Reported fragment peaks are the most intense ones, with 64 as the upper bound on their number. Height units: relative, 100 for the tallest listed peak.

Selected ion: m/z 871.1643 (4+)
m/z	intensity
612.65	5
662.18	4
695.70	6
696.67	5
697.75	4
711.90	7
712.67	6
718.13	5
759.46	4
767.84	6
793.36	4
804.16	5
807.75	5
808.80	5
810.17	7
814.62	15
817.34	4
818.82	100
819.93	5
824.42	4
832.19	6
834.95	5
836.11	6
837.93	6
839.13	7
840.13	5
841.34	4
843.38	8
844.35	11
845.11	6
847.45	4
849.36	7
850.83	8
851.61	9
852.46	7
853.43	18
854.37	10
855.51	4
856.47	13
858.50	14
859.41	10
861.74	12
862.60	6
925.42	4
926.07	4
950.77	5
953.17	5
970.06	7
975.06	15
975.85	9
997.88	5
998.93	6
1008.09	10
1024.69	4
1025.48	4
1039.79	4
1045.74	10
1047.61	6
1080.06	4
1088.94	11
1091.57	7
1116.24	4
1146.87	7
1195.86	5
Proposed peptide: NPHILHNHEVDQVVYPGTHDNDTSVGWWSK (90%)
Mods: none
Monoisotopic mass: 3480.6236 Da
Mass error: +1.3 ppm
Cleavages seen: 4 of 29
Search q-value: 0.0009
Observed mass: 3480.628 Da
Residues the ladder does not order: N1-D11, Q12-V13, V14-Y15, P16-T23, S24-K30
Identified fragments:
612.65	5	n/a
662.18	4	n/a
695.70	6	n/a
696.67	5	n/a
697.75	4	n/a
711.90	7	n/a
712.67	6	n/a
718.13	5	n/a
759.46	4	n/a
767.84	6	n/a
793.36	4	n/a
804.16	5	n/a
807.75	5	n/a
808.80	5	n/a
810.17	7	n/a
814.62	15	n/a
817.34	4	n/a
818.82	100	n/a
819.93	5	n/a
824.42	4	n/a
832.19	6	n/a
834.95	5	n/a
836.11	6	n/a
837.93	6	n/a
839.13	7	n/a
840.13	5	n/a
841.34	4	n/a
843.38	8	n/a
844.35	11	y15++
845.11	6	n/a
847.45	4	n/a
849.36	7	y7
850.83	8	n/a
851.61	9	n/a
852.46	7	n/a
853.43	18	n/a
854.37	10	n/a
855.51	4	n/a
856.47	13	n/a
858.50	14	n/a
859.41	10	n/a
861.74	12	n/a
862.60	6	n/a
925.42	4	n/a
926.07	4	n/a
950.77	5	n/a
953.17	5	n/a
970.06	7	n/a
975.06	15	y17++
975.85	9	n/a
997.88	5	n/a
998.93	6	n/a
1008.09	10	n/a
1024.69	4	n/a
1025.48	4	n/a
1039.79	4	n/a
1045.74	10	n/a
1047.61	6	n/a
1080.06	4	n/a
1088.94	11	y19++
1091.57	7	n/a
1116.24	4	n/a
1146.87	7	n/a
1195.86	5	n/a

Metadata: This sample is of Selaginella moellendorffii origin. The sample: run type: fraction series; material: green tissue; extract: native protein extract, size exclusion chromatography; fraction: SEC fraction 23. Enzymatic digestion was performed using trypsin. The instrument used was Orbitrap Fusion Lumos. Fragment masses are of low resolution, good to about 0.5 m/z.